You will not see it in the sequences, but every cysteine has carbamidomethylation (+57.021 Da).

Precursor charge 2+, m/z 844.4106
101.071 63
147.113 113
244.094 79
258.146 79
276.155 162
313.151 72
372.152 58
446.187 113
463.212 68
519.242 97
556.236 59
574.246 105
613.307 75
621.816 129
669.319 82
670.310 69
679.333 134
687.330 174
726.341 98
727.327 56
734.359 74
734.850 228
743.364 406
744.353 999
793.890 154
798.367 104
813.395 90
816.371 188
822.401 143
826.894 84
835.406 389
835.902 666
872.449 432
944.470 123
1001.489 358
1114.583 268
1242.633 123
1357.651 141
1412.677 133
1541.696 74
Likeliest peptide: TTQDQLEKPQNEEK
ID confidence: near certain, 99%
Chemical formula: C69H114N20O29 | Mass error: +0.3 ppm | Backbone bonds with an ion: 11 of 13
Annotation:
| m/z | ion |
|---|---|
| 101.071 | Imm-Q |
| 147.113 | y1+ |
| 244.094 | int(QD) |
| 258.146 | y2-H2O+ |
| 276.155 | y2+ |
| 313.151 | b3-H2O+ |
| 372.152 | int(QDQ) |
| 446.187 | b4+ |
| 519.242 | y4+ |
| 556.236 | b5-H2O+ |
| 574.246 | b5+ |
| 613.307 | y10-NH3++ |
| 621.816 | y10++ |
| 669.319 | b6-H2O+ |
| 670.310 | b6-NH3+ |
| 679.333 | y11++ |
| 687.330 | b6+ |
| 726.341 | y6-H2O+ |
| 727.327 | y6-NH3+ |
| 734.359 | y12-H2O++ |
| 734.850 | y12-NH3++ |
| 743.364 | y12++ |
| 744.353 | y6+ |
| 793.890 | y13++ |
| 798.367 | b7-H2O+ |
| 816.371 | b7+ |
| 835.406 | p-H2O++ |
| 835.902 | p-NH3++ |
| 872.449 | y7+ |
| 944.470 | b8+ |
| 1001.489 | y8+ |
| 1114.583 | y9+ |
| 1242.633 | y10+ |
| 1357.651 | y11+ |
| 1412.677 | b12+ |
| 1541.696 | b13+ |

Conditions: The sample: run type: standard. Fragment ions were generated by HCD. These are synthetic peptides, not a digest.